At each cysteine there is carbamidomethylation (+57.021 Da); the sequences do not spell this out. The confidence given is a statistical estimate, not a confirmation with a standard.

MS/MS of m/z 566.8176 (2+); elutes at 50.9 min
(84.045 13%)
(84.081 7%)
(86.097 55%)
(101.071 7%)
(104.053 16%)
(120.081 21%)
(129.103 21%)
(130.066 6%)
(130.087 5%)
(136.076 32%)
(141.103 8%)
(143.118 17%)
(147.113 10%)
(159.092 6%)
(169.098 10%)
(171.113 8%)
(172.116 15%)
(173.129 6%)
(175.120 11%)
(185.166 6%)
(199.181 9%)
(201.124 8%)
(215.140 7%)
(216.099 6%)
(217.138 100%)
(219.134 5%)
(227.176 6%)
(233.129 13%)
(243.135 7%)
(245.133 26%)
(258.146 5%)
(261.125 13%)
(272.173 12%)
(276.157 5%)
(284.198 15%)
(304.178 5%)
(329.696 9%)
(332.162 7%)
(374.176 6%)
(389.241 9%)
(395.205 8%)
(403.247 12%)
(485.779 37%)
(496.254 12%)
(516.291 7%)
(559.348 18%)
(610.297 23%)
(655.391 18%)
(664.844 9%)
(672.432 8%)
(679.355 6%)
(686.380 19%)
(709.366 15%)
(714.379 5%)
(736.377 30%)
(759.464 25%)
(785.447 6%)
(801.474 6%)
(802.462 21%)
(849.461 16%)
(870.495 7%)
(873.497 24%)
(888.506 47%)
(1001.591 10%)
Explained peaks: a2 at 217.14, imm. L/I at 86.10, y8 at 888.51, b2 at 245.13, y7 at 759.46, y1-H2O at 129.10, y5 at 559.35, imm. M at 104.05, int. IGL at 284.20, imm. E-H2O at 84.05, y9 at 1001.59, y1 at 147.11, y3 at 389.24, y6 at 672.43, imm. K-NH3 at 84.08, y8-H2O at 870.50, b3 at 374.18, y2 at 276.16, y1-NH3 at 130.09, y2-H2O at 258.15
Ranked matches:
#1 MLESIGLLEK [confident]
Elemental formula: C50H89N11O16S; Theoretical neutral mass: 1131.6209 Da; Explained intensity: 44%; Observed mass: 1131.621 Da; Order not shown by the fragments: G6-L7
Another precursor seems to contribute: FRVPWVDDKGQVQVNTGYR (4+, m/z 566.79): y1 at 175.12, b2 at 304.18, y3 at 395.21, b3 at 403.25, y4 at 496.25, y5 at 610.30, b5 at 686.38, y6 at 709.37, b6 at 785.45

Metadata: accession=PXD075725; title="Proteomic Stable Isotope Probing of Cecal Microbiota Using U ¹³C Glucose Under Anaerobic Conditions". Recorded for this sample: organism: mouse cecal microbiota; treatment: 100% U-13C glucose labelling; medium: deoxygenated M9 medium with 0.3 g/L sodium thioglycolate; setting: anaerobic incubation. Cleavage enzyme: trypsin. Instrument and fragmentation method: Orbitrap Fusion Lumos, HCD.